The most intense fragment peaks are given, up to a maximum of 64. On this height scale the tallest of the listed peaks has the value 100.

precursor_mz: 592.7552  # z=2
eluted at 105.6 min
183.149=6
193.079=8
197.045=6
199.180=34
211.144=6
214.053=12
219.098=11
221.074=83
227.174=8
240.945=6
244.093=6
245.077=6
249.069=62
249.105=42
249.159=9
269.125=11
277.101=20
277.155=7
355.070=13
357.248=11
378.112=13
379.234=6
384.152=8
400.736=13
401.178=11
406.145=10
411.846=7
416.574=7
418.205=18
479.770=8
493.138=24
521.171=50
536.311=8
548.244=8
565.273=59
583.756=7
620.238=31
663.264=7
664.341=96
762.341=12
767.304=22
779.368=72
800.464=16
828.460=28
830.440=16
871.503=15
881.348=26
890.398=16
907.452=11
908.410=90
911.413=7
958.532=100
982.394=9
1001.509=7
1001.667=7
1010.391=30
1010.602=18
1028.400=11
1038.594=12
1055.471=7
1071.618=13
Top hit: not identified
Neutral mass: 1183.496 Da

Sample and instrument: organism=Chlorobaculum tepidum TLS. Experimental condition: material: whole cell lysate; time: 40 hours post incubation. The peptides result from digestion with trypsin. The fragmentation method was HCD.